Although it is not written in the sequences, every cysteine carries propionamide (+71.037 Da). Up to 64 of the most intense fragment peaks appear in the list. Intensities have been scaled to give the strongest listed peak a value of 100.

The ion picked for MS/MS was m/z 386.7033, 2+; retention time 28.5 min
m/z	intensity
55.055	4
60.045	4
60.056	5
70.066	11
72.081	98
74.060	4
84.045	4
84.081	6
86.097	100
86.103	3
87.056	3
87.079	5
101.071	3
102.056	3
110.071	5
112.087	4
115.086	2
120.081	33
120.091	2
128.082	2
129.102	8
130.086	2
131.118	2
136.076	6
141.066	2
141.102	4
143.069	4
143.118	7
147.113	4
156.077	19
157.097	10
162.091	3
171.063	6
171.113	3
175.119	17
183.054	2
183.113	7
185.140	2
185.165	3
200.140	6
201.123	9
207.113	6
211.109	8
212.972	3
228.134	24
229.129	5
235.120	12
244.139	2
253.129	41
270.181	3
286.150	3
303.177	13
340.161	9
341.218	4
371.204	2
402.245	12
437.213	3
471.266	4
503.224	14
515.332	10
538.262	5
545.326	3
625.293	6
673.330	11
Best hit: VGIYSPH
Conf.: 99%
Competing matches: none
Precursor mass error: +0.7 ppm | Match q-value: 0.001 | Protein match: NIF3-like protein 1 (NIF3L1, Q05B89) | Residues: 121-127 | Protein's organism: Bos taurus | Termini: one end was not made by the enzyme
Peak identities: 60.045 Imm-S, 70.066 Imm-P, 72.081 Imm-V, 86.097 Imm-L/I, 110.071 Imm-H, 129.102 a2, 136.076 Imm-Y, 143.118 int GI-CO, 156.077 y1, 157.097 b2, 171.113 int GI, 235.120 y2-H2O, 253.129 y2, 270.181 b3, 340.161 y3, 503.224 y4, 673.330 y6

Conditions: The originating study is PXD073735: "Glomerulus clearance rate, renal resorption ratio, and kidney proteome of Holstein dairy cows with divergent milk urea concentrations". Biological source: Bos taurus. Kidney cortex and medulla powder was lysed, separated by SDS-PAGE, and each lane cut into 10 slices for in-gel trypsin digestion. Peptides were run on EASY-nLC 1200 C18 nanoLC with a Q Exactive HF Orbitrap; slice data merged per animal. Conditions of this sample: strain: German Holstein; material: kidney cortex and medulla; medium: total mixed ration, 15% crude protein. Proteins were cut into peptides with trypsin. Acquired on Q Exactive HF.